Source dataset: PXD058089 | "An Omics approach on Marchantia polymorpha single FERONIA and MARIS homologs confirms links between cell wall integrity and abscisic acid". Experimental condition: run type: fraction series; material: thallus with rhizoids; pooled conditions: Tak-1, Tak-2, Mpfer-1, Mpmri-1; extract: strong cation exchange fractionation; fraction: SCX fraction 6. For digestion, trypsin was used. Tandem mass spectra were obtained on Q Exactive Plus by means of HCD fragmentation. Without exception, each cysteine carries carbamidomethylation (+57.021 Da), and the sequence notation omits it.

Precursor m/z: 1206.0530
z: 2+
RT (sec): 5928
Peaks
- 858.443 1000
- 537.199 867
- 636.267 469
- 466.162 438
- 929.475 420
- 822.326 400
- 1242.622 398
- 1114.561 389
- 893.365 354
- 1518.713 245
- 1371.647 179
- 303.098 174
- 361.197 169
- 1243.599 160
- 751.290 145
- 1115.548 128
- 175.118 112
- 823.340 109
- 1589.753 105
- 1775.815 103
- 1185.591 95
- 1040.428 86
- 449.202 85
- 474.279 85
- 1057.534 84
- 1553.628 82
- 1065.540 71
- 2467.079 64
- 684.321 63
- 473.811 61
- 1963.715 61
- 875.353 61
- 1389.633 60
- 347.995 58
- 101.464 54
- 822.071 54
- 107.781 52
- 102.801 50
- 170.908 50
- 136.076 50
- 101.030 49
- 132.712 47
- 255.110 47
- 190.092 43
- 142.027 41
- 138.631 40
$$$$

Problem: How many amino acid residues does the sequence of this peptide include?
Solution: Its length is 22 residues.

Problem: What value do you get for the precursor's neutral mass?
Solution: It is 2410.091 Da, since (m/z − 1.00728) × 2 gives that value.

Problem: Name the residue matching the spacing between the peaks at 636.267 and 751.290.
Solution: The gap equals 115.023 and corresponds to aspartate (D), which has a residue mass of 115.027.

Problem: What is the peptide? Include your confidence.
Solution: {"(ac)-MEYAVDAAFEGAGQAPGTEIWR": "99%"}

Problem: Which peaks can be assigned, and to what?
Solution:
136.08,Imm-Y
175.12,y1+
303.10,b2+
361.20,y2+
449.20,YAVD internal
466.16,b3+
474.28,y3+
537.20,b4+
636.27,b5+
751.29,b6+
822.33,b7+
858.44,y7+
875.35,b8-H2O+
893.37,b8+
929.48,y8+
1040.43,b9+
1057.53,y9+
1114.56,y10+
1185.59,y11+
1242.62,y12+
1371.65,y13+
1518.71,y14+
1553.63,b15+
1589.75,y15+
1775.82,y17+

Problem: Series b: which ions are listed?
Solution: b2, b3, b4, b5, b6, b7, b8, b9 and b15.

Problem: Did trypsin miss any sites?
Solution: It has none.

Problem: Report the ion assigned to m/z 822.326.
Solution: For m/z 822.326, the assignment is b7+: the first 7 residues (MEYAVDA), charge 1+.